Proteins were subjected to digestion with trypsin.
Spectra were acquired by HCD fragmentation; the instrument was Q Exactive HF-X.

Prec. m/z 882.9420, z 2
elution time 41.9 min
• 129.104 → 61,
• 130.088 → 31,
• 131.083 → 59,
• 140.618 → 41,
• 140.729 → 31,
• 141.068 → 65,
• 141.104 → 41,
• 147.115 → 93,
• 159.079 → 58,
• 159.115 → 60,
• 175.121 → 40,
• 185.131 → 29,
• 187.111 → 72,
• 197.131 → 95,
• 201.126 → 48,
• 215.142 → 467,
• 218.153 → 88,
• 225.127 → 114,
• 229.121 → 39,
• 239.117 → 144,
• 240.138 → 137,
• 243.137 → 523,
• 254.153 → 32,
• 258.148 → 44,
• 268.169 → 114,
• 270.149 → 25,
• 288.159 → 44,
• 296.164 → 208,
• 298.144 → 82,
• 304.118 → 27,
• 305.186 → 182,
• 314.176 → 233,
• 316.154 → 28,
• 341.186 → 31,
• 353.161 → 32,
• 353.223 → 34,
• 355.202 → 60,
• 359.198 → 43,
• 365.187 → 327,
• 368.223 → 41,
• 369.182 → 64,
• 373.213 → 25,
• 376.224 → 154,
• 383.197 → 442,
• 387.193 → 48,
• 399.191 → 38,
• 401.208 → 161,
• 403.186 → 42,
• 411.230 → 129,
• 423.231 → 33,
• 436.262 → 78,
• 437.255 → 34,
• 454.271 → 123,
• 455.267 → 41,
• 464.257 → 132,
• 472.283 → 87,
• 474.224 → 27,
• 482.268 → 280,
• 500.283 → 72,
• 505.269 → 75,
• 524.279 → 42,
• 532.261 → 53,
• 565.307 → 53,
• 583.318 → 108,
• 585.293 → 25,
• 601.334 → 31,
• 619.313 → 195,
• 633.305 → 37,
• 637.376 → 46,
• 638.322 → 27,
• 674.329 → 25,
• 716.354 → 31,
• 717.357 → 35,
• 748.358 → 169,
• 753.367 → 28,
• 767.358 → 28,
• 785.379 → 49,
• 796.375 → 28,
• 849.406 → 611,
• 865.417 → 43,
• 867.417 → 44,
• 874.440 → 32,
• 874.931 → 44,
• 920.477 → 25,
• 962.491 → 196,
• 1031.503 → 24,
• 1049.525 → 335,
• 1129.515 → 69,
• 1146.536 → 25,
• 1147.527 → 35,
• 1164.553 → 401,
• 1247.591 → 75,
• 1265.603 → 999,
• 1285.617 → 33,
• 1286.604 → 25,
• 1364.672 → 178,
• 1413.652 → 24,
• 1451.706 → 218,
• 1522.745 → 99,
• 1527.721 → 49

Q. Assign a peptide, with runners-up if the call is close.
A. ELASVTDSITENEASAK (confident, 99%)

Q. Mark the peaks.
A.
y1-H2O	129.10
y1-NH3	130.09
int AS-CO	131.08
int AS-H2O	141.07
y1	147.12
int AS	159.08
int SV-CO	159.12
int LA	185.13
int SV	187.11
y2-NH3	201.13
a2	215.14
y2	218.15
b2-H2O	225.13
int ASV-H2O	240.14
b2	243.14
int ASV	258.15
y3-NH3	288.16
b3-H2O	296.16
int VTD-H2O	298.14
int TDS	304.12
y3	305.19
b3	314.18
int VTD	316.15
y4-NH3	359.20
a4	373.21
y4	376.22
b4-H2O	383.20
b4	401.21
int SVTD	403.19
a5	472.28
b5-H2O	482.27
b5	500.28
y5	505.27
b6-H2O	583.32
b6	601.33
y6	619.31
y12^2	633.31
y13-NH3^2	674.33
b7	716.35
y14-H2O^2	717.36
y7	748.36
y15-NH3^2	753.37
b8-H2O	785.38
y8	849.41
y9	962.49
y10	1049.53
y11-H2O	1146.54
y11-NH3	1147.53
y11	1164.55
y12-H2O	1247.59
y12	1265.60
y13	1364.67
y14	1451.71
y15	1522.75